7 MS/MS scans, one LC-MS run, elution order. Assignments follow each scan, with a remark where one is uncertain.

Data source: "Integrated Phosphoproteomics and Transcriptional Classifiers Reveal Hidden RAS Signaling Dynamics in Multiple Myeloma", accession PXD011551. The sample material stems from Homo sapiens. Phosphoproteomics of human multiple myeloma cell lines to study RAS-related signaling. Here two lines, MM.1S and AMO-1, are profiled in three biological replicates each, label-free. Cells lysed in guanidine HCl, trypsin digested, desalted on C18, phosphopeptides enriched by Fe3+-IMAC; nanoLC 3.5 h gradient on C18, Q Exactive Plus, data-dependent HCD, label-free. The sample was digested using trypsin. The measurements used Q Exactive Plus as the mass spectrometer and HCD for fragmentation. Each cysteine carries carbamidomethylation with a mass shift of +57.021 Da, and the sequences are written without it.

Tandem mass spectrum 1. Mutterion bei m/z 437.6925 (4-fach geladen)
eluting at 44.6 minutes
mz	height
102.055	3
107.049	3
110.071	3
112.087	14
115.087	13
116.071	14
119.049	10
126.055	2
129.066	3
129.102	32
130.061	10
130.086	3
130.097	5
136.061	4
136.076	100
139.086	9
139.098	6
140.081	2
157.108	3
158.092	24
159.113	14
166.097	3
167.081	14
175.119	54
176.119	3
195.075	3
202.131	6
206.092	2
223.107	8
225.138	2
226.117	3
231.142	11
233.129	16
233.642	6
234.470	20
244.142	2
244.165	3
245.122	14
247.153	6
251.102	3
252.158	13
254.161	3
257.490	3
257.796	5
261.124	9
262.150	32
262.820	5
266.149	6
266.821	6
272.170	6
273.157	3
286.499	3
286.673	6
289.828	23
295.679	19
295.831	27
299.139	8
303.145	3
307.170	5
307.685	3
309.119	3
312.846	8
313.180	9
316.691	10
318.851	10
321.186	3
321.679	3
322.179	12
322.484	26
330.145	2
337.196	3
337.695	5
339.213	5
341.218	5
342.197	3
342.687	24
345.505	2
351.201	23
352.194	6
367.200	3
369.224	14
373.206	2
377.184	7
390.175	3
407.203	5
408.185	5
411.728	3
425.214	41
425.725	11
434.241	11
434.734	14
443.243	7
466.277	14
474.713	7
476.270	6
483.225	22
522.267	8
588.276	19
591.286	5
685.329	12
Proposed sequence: T[Phospho]PVVESARPNS[Phospho]TSSR
Match confidence: 15%
Next best: T[Phospho]PVVESARPNSTS[Phospho]SR, 5%; TPVVES[Phospho]ARPNS[Phospho]TSSR, 5%
The doubt is over which residue is modified.
Peak assignments under the best match: {"175.119": "y1", "262.150": "y2", "158.092": "y1-NH3", "245.122": "y2-NH3", "112.087": "Imm-R-NH3", "157.108": "y1-H2O", "102.055": "Imm-E", "411.728": "b8-H3PO4^2", "309.119": "y5^2", "244.142": "y2-H2O"}

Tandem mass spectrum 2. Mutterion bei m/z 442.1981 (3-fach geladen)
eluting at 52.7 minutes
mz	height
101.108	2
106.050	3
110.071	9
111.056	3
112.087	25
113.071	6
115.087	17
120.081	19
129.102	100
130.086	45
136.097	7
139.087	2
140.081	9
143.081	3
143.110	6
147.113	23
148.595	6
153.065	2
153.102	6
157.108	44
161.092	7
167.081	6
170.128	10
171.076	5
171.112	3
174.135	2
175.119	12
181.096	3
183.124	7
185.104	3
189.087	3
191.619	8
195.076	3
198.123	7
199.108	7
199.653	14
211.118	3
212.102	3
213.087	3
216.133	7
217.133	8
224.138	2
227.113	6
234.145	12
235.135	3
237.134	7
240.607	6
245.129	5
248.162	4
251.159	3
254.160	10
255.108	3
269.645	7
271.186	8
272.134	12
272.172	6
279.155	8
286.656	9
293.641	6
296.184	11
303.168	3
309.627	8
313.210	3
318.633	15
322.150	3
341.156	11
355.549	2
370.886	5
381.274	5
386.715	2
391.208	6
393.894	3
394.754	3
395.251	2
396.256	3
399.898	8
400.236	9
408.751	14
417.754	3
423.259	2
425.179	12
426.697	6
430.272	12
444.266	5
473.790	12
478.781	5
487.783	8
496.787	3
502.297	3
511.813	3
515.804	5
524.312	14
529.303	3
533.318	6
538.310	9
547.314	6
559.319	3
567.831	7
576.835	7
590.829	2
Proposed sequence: RRS[Phospho]SS[Phospho]PFLSK
Match confidence: 65%
Next best: RRSS[Phospho]S[Phospho]PFLSK, 30%; RRS[Phospho]S[Phospho]SPFLSK, 5%
The doubt is over which residue is modified.
From protein: Cyclin-dependent kinase 12 (CDK12, Q9NYV4)
Organism: Homo sapiens
Peak assignments under the best match: {"129.102": "y1-H2O", "130.086": "y1-NH3", "157.108": "b2^2", "112.087": "Imm-R-NH3", "147.113": "y1", "120.081": "Imm-F", "318.633": "b5-H3PO4^2", "234.145": "y2", "191.619": "b3-H3PO4^2", "216.133": "y2-H2O", "148.595": "b2-NH3^2", "240.607": "b3^2", "313.210": "b2", "235.135": "b4-H3PO4^2", "101.108": "Imm-K"}

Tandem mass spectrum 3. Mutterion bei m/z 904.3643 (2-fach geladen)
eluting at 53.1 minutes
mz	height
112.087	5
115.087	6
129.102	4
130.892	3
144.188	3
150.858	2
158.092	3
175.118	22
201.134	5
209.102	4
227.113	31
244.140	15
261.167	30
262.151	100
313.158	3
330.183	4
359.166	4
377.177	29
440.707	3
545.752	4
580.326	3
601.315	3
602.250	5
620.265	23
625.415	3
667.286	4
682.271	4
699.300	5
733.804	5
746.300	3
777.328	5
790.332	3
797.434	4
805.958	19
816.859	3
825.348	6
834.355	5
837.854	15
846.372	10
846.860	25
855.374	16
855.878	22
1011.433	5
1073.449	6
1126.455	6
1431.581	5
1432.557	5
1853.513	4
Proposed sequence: SRS[Phospho]RDDLYDQDDSR
Match confidence: 85%
Next best: S[Phospho]RSRDDLYDQDDSR, 10%
The doubt is over which residue is modified.
Chemical formula: C67H107N24O33P
Intensity explained: 64%
Cleavages seen: 9 of 13
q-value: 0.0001
From protein: Lipolysis-stimulated lipoprotein receptor (LSR, Q86X29)
Organism: Homo sapiens
Peak assignments under the best match: {"262.151": "y2", "227.113": "b2-NH3", "377.177": "y3", "620.265": "y5", "175.118": "y1", "855.878": "p-H3PO4^2 isotope", "855.374": "p-H3PO4^2", "244.140": "b2", "1073.449": "b8", "1126.455": "y9", "1011.433": "y8", "733.804": "y12-H3PO4^2", "1431.581": "b11", "699.300": "y11^2", "602.250": "y5-H2O", "112.087": "Imm-R-NH3", "359.166": "y3-H2O", "545.752": "b9-H3PO4^2", "667.286": "b11-H3PO4^2", "682.271": "b5", "158.092": "y1-NH3", "313.158": "b3-H3PO4"}

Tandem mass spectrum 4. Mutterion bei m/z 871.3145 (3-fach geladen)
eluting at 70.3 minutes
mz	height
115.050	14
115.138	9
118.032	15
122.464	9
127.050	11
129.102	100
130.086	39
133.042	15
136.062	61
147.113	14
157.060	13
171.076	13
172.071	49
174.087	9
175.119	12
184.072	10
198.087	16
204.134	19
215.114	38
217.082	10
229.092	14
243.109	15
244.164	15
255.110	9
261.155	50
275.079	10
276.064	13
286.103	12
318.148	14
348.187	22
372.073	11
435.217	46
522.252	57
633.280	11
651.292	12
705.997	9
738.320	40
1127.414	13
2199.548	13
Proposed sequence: GGGAGGNSDSDNLDS[Phospho]TDCNSESSSGGK
Match confidence: 30%
Next best: GGGAGGNS[Phospho]DSDNLDSTDCNSESSSGGK, 25%; GGGAGGNSDS[Phospho]DNLDSTDCNSESSSGGK, 20%; GGGAGGNSDSDNLDST[Phospho]DCNSESSSGGK, 15%
The doubt is over which residue is modified.
From protein: Ankyrin repeat and KH domain-containing protein 1 (ANKHD1, Q8IWZ3)
Organism: Homo sapiens
Peak assignments under the best match: {"129.102": "y1-H2O", "522.252": "y6", "261.155": "y3", "172.071": "b3", "435.217": "y5", "738.320": "y8", "130.086": "y1-NH3", "215.114": "a4", "348.187": "y4", "204.134": "y2", "133.042": "Imm-C(cam)", "243.109": "b4", "115.050": "b2", "147.113": "y1", "229.092": "int GGN", "1127.414": "y11", "276.064": "int DC", "651.292": "y7", "633.280": "y7-H2O", "275.079": "int CN", "217.082": "int TD"}

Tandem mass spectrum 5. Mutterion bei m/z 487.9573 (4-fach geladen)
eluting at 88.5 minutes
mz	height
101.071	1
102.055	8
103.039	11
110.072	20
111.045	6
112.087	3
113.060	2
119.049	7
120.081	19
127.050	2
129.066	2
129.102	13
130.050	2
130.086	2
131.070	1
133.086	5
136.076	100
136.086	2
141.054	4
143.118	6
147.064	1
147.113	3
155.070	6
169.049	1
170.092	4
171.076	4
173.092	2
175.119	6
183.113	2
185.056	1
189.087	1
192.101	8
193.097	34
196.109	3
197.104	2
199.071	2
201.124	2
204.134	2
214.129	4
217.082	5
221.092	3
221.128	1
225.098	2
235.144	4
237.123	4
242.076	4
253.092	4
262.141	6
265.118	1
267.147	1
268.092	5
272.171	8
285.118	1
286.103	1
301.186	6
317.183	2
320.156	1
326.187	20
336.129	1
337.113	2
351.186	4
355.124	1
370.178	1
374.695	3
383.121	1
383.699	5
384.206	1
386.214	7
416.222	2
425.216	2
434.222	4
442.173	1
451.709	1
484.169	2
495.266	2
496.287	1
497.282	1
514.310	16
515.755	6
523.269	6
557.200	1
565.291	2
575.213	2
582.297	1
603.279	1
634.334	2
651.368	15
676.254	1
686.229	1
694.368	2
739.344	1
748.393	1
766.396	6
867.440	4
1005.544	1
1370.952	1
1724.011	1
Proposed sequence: GYTS[Phospho]DSEVYTDHGRPGK
Match confidence: 45%
Next best: GYTSDS[Phospho]EVYTDHGRPGK, 25%; GYT[Phospho]SDSEVYTDHGRPGK, 20%
The doubt is over which residue is modified.
From protein: Golgi-specific brefeldin A-resistance guanine nucleotide exchange factor 1 (GBF1, Q92538)
Organism: Homo sapiens
Peak assignments under the best match: {"136.076": "Imm-Y", "193.097": "a2", "110.072": "Imm-H", "326.187": "y6^2", "514.310": "y5", "651.368": "y6", "129.102": "y1-H2O", "102.055": "Imm-E", "515.755": "y9^2", "766.396": "y7", "301.186": "y3", "217.082": "int SE", "383.699": "y7^2", "237.123": "int YT-CO", "253.092": "int DH", "867.440": "y8", "214.129": "int GR", "434.222": "y8^2", "351.186": "int HGR", "147.113": "y1", "221.092": "b2", "112.087": "Imm-R-NH3", "374.695": "y7-H2O^2", "199.071": "int SE-H2O", "425.216": "y8-H2O^2", "565.291": "y10^2", "130.086": "y1-NH3", "225.098": "int DH-CO", "204.134": "y2", "634.334": "y6-NH3", "189.087": "int SE-CO", "497.282": "y5-NH3", "265.118": "int YT", "748.393": "y7-H2O"}

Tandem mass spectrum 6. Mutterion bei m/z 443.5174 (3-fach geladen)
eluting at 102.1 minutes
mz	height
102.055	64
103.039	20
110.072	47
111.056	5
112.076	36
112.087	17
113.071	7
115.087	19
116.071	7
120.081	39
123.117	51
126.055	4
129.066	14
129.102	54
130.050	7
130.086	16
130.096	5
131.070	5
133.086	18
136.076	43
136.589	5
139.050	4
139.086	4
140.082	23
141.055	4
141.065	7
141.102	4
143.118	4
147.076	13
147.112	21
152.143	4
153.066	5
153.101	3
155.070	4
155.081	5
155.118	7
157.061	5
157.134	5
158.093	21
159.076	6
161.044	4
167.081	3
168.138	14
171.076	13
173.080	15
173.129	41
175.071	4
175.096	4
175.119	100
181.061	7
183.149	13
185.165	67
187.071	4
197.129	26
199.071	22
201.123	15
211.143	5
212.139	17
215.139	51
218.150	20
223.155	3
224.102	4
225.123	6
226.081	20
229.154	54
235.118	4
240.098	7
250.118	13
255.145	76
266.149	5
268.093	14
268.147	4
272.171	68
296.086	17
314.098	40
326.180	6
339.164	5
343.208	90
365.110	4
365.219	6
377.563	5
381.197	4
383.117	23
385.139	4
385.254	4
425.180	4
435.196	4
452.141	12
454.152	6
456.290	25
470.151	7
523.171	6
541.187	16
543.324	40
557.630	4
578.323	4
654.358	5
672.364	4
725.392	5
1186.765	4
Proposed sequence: SSS[Phospho]EDAESLAPR
Match confidence: 80%
Next best: SS[Phospho]SEDAESLAPR, 10%; S[Phospho]SSEDAESLAPR, 5%
The doubt is over which residue is modified.
From protein: La-related protein 7 (LARP7, Q4G0J3)
Organism: Homo sapiens
Peak assignments under the best match: {"175.119": "y1", "343.208": "y3", "255.145": "y2-NH3", "272.171": "y2", "102.055": "Imm-E", "543.324": "y5", "456.290": "y4", "158.093": "y1-NH3", "112.087": "Imm-R-NH3", "147.076": "a2", "326.180": "y3-NH3", "157.061": "b2-H2O", "654.358": "y6-H2O", "725.392": "y7-H2O", "136.589": "y2^2", "175.071": "b2", "672.364": "y6"}

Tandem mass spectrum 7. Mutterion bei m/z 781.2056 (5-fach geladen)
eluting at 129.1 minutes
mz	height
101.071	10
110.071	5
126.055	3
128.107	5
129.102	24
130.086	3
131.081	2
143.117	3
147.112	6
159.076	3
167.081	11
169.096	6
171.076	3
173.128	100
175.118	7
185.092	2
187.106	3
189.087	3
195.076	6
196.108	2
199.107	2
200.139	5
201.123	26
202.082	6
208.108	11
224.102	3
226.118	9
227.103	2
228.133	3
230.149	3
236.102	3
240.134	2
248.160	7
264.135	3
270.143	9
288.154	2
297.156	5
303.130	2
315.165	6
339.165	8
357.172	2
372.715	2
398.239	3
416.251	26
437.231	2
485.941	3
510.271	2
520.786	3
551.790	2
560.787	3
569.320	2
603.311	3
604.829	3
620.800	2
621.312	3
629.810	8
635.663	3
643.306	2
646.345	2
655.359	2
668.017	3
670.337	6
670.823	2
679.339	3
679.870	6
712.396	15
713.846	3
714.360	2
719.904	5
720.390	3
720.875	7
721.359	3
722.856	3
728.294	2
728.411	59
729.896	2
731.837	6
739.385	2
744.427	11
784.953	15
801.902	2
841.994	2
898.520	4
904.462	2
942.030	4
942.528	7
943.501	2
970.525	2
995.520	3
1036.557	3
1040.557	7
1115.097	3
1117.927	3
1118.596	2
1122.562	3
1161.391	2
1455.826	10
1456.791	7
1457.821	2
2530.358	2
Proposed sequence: TVSSPPTS[Phospho]PRPGSAATVSASTSNIIPPRHQKPAGAPATK
Match confidence: 50%
Next best: TVSSPPTSPRPGS[Phospho]AATVSASTSNIIPPRHQKPAGAPATK, 15%; TVSSPPTSPRPGSAAT[Phospho]VSASTSNIIPPRHQKPAGAPATK, 5%; TVSS[Phospho]PPTSPRPGSAATVSASTSNIIPPRHQKPAGAPATK, 5%
The doubt is over which residue is modified.
Peak assignments under the best match: {"173.128": "a2", "728.411": "y14^2", "201.123": "b2", "416.251": "y4", "129.102": "y1-H2O", "784.953": "y15^2", "712.396": "y8", "744.427": "int PPRHQK", "167.081": "int SP-H2O", "1455.826": "y14", "101.071": "Imm-Q", "226.118": "int PAG", "270.143": "b3-H2O", "942.528": "y18^2 isotope", "248.160": "y2", "169.096": "int PA", "202.082": "int SN", "147.112": "y1", "315.165": "int SNI", "670.337": "b7", "719.904": "y14-NH3^2", "110.071": "Imm-H", "297.156": "int PAGA", "200.139": "int NI-CO", "898.520": "y17^2", "942.030": "y18^2", "130.086": "y1-NH3", "189.087": "int ST", "171.076": "int ST-H2O", "159.076": "int SA", "230.149": "y2-H2O", "398.239": "y4-H2O", "485.941": "y14^3", "228.133": "int NI", "187.106": "int VS", "1115.097": "y22^2", "288.154": "b3", "357.172": "b4-H2O", "240.134": "int APA", "185.092": "int SP", "199.107": "int PT", "131.081": "int SA-CO", "303.130": "int TSN"}